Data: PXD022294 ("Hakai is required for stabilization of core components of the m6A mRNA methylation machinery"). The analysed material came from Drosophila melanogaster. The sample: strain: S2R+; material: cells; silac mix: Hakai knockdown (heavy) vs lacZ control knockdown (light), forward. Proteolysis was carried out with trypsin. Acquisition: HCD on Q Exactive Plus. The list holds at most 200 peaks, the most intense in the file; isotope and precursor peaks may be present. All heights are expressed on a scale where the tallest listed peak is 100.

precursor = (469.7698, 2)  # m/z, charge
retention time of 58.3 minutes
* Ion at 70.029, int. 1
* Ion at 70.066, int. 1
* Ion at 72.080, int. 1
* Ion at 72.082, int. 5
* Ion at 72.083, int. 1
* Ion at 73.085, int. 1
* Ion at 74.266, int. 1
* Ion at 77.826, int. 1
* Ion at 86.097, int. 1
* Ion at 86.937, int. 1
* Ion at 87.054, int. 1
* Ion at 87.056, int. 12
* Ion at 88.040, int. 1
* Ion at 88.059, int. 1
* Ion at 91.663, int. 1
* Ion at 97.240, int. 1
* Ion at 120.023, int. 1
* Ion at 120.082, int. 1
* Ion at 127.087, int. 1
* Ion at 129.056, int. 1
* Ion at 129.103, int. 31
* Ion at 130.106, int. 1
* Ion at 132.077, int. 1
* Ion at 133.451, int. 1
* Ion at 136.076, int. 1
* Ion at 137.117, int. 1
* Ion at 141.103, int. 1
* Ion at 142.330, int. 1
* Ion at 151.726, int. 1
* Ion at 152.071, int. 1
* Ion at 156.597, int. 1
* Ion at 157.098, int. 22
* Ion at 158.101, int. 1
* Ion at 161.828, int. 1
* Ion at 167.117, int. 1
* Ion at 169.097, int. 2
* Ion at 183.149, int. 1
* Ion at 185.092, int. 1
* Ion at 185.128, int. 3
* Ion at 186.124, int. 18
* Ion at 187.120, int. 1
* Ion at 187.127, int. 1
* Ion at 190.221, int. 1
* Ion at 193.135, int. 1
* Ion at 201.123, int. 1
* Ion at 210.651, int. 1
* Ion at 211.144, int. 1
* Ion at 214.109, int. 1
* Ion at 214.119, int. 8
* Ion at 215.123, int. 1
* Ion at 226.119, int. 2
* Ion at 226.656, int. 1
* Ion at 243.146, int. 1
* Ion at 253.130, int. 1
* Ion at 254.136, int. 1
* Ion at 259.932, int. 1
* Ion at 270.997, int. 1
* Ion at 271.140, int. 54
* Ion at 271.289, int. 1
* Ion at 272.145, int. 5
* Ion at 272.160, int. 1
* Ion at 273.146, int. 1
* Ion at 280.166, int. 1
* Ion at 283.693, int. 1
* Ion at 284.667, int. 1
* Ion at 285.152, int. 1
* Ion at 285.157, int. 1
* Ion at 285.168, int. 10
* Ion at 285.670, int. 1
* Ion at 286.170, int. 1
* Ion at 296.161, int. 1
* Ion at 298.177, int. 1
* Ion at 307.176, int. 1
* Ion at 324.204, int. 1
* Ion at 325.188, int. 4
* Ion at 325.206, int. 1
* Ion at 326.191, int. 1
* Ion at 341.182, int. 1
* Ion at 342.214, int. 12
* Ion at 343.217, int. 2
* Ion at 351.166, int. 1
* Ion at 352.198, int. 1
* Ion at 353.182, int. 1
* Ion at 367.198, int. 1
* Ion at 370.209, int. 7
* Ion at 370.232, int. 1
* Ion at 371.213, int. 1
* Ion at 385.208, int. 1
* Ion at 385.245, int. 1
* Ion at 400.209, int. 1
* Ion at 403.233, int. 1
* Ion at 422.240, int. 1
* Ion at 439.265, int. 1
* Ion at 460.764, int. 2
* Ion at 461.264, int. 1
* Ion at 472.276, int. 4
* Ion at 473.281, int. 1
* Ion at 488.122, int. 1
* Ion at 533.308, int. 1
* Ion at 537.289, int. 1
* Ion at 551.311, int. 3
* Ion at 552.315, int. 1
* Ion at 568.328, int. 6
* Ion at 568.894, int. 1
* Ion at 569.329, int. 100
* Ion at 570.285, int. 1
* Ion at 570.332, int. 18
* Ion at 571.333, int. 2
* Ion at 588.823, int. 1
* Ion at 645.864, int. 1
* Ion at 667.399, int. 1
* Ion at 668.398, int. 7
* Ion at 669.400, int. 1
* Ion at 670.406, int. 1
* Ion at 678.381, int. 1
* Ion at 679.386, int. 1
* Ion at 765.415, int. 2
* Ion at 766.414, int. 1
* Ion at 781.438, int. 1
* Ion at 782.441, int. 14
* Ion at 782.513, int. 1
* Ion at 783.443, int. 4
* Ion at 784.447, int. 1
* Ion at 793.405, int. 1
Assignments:
imm(P): 70.066
imm(V): 72.082
imm(V) M+1: 73.085
imm(L/I): 86.097
imm(N): 87.056
imm(N) M+1: 88.059
a2: 129.103
a2 M+1: 130.106
b2: 157.098
b2 M+1: 158.101
y1-H2O: 167.117
internal PS: 185.092
y1: 185.128
internal VN-CO: 186.124
internal VN-CO M+1: 187.127
internal SL: 201.123
internal VN: 214.119
internal VN M+1: 215.123
a3: 243.146
b3-H2O: 253.130
b3: 271.140
b3 M+1: 272.145
y2: 272.160
b3 M+2: 273.146
internal PSL-H2O: 280.166
y5++: 285.168
y5++ M+1: 285.670
y5++ M+2: 286.170
internal PSL: 298.177
a4: 342.214
a4 M+1: 343.217
b4-H2O: 352.198
b4-NH3: 353.182
b4: 370.209
b4 M+1: 371.213
internal PSLS: 385.208
y3: 385.245
precursor-H2O++: 460.764
precursor-H2O++ M+1: 461.264
y4: 472.276
y4 M+1: 473.281
y5: 569.329
y5 M+1: 570.332
y5 M+2: 571.333
y6: 668.398
y6 M+1: 669.400
y6 M+2: 670.406
y7-NH3: 765.415
y7-NH3 M+1: 766.414
y7: 782.441
y7 M+1: 783.443
y7 M+2: 784.447
ID: GVNVPSLSR[Label:13C(6)15N(4)] (99%)
PTMs: a heavy SILAC label on R9
Elemental formula: C33[13C]6H69N9[15N]4O13
Calculated mass: 937.5220 Da
Precursor error: +3.2 ppm
Share of listed intensity explained: 90%
Protein: V-type proton ATPase catalytic subunit A isoform 2 (Vha68-2, Q27331)
Residues: 119-127
Precursor neutral mass: 937.525 Da
Stretches of unproven order: G1-V2